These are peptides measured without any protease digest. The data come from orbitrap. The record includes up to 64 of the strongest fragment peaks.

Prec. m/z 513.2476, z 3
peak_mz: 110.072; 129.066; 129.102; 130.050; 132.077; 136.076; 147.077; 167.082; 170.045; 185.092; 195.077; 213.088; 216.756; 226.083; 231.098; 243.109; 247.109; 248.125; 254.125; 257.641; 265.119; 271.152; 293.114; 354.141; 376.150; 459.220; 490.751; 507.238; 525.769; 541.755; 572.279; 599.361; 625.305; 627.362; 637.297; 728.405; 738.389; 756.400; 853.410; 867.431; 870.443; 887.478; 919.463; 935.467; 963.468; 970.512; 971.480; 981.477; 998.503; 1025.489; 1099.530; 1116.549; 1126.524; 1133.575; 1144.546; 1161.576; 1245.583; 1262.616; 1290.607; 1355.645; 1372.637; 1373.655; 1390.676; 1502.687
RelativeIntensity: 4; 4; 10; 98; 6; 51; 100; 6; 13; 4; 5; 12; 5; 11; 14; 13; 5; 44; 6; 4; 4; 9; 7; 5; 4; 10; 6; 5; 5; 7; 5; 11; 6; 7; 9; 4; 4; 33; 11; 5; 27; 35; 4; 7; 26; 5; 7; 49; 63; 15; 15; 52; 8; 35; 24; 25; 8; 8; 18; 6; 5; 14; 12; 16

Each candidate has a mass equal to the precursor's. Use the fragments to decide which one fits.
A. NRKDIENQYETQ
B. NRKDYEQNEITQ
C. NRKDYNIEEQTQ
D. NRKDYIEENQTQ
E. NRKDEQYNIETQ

NRKDIENQYETQ, candidate A.

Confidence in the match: 99%
Peak assignments: y1-H2O 129.066, y1-NH3 130.050, imm Y 136.076, y1 147.077, y2-NH3 231.098, internal-NQ 243.109, y2 248.125, b2-NH3 254.125, b4++ 257.641, internal-YE-CO 265.119, b2 271.152, internal-YE 293.114, b8-H2O++ 490.751, precursor-H2O+++ 507.238, b9-H2O++ 572.279, a5 599.361, b5 627.362, b10-NH3++ 637.297, a6 728.405, b6-H2O 738.389, b6 756.400, b7-NH3 853.410, b7 870.443, a8 970.512, b8-NH3 981.477, b8 998.503, a9 1133.575, b9-NH3 1144.546, b9 1161.576, a10 1262.616, b10 1290.607, b11-H2O 1373.655